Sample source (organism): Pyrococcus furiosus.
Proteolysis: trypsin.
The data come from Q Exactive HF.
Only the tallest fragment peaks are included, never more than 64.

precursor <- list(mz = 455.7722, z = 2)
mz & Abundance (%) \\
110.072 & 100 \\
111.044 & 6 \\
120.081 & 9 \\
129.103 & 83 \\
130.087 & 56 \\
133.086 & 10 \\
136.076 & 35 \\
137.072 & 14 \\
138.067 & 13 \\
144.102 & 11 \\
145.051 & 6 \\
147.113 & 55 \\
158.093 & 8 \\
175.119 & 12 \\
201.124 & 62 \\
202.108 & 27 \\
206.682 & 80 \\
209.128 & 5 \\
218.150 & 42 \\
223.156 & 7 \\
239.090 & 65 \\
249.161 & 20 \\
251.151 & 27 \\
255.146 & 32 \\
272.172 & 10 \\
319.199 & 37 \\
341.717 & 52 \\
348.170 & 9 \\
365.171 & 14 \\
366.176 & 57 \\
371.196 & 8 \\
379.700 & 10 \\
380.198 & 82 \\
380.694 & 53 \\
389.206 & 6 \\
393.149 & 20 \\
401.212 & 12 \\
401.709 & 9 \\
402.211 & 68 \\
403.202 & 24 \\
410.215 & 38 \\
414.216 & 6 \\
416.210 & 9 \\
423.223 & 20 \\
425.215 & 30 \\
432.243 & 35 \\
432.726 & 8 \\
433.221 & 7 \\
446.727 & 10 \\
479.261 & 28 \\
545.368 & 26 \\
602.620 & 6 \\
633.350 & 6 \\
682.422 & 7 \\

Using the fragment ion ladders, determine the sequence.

The precursor appears at m/z 455.7722 with charge 2+; its neutral mass is 909.530 Da.

From the C-terminus, the y series, with water plus one proton (19.018) as its origin:
y1 147.113: +128.095 = K
y2 218.150: +71.037 = A
y3 319.199: +101.049 = T
y5 545.368: +226.169 = perhaps L/I + L/I
y6 682.422: +137.054 = H
From the last y ion up to MH+: 228.12 = a mass that would fit D + L/I, or E + V

Start at 1.007 (a proton) and follow the b series from the N-terminus:
b ion 366.176: +365.169 = residues left unassigned
b ion 479.261: +113.085 = L/I

Joining the ladders at b 479.261 and y 319.199: 113.08 = L/I

Combined: (228.12 Da)HLLTAK. These steps give only the mass of each gap. L = Leu or Ile.

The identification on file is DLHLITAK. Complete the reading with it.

228.12 = DL (calculated 228.111)
The peptide's calculated mass is 909.528 Da.

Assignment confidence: 0.99
What each peak is:
H immonium 110.072
y_1-H2O+ 129.103
a_2+ 201.124
b_3+ 366.176
y_1-NH3+ 130.087
y_1+ 147.113
y_6++ 341.717
y_2+ 218.150
y_3+ 319.199
b_4+ 479.261
y_5+ 545.368
b_3-H2O+ 348.170
y_6+ 682.422